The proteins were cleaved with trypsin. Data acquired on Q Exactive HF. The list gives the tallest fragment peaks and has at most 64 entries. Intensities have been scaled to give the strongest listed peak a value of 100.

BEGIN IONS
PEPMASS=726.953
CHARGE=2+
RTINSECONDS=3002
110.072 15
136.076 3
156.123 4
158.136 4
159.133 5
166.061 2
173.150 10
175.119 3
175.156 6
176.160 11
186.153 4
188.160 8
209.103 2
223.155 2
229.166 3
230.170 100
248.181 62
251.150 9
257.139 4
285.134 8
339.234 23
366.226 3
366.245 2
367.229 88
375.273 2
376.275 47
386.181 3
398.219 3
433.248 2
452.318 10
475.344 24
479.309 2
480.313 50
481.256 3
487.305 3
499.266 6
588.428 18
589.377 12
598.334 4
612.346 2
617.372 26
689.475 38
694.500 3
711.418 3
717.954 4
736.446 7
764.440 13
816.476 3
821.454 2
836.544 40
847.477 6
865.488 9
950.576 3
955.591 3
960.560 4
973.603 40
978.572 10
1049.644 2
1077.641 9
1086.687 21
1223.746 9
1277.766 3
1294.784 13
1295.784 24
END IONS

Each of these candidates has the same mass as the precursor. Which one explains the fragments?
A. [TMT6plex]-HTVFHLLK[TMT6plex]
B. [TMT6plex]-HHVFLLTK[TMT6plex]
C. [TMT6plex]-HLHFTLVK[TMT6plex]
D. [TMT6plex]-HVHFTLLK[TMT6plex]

[TMT6plex]-HLHFTLVK[TMT6plex], candidate C. Compare the matched b and y ions: 4 for A, 4 for B, 16 for C and 4 for D.

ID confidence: 99%
Peak annotations: 110.072 is imm. H, 223.155 is int. LH-CO, 230.170 is tag ion, 251.150 is int. LH, 257.139 is int. HF-CO, 285.134 is int. HF, 339.234 is a1+, 367.229 is b1+, 376.275 is y1+, 386.181 is int. HFT, 398.219 is int. LHF, 433.248 is b5++, 452.318 is a2+, 475.344 is y2+, 480.313 is b2+, 487.305 is y6++, 499.266 is int. LHFT, 588.428 is y3+, 589.377 is a3+, 617.372 is b3+, 689.475 is y4+, 717.954 is prec-H2O++, 736.446 is a4+, 764.440 is b4+, 836.544 is y5+, 847.477 is b5-H2O+, 865.488 is b5+, 950.576 is a6+, 955.591 is y6-H2O+, 960.560 is b6-H2O+, 973.603 is y6+, 978.572 is b6+, 1049.644 is a7+, 1077.641 is b7+, 1086.687 is y7+